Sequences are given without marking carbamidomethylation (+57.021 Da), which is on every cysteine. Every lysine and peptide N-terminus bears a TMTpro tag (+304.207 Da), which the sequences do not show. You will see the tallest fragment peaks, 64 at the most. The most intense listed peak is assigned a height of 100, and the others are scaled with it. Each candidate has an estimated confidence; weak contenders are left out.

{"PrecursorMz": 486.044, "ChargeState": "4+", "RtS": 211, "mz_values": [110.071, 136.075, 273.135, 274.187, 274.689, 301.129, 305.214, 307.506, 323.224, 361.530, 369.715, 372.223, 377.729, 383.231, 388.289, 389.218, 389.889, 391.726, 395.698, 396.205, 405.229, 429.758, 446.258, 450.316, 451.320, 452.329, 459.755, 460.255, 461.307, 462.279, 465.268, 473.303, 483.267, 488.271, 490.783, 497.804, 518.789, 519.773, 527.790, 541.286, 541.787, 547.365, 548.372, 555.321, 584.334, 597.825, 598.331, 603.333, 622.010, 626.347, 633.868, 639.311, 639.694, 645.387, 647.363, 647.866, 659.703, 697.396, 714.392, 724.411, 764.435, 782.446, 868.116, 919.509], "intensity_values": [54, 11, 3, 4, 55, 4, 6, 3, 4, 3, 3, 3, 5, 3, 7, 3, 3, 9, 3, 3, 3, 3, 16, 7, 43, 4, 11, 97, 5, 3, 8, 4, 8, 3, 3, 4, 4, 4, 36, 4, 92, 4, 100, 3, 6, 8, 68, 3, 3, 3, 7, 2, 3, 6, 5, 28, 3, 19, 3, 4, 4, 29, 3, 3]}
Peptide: PAATHHYLVVPK
Assignment confidence: secure
Monoisotopic mass: 1940.1493 Da; Explained intensity: 75%; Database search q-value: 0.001; Observed mass: 1940.147 Da; Residues the ladder does not order: P1-A2, A3-T4
Assigned peaks:
mz,ion
110.07,H immonium
136.08,Y immonium
273.14,internal HY-CO
274.69,y2++
301.13,internal HY
305.21,intact tag
361.53,b7+++
391.73,b5++
451.32,y1
460.26,b6++
465.27,b10+++
473.30,b2
541.79,b7++
548.37,y2
598.33,b8++
645.39,b4
647.87,b9++
697.40,b10++
764.44,b5-H2O
782.45,b5
919.51,b6

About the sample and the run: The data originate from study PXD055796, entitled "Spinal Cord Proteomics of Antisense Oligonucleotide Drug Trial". The material is from Homo sapiens. Sample conditions: run type: fraction series; material: spinal cord tissue; extract: high-pH reversed-phase peptide fraction; fraction: 24. The protease used was trypsin. Tandem mass spectra were obtained on Orbitrap Astral by means of HCD fragmentation.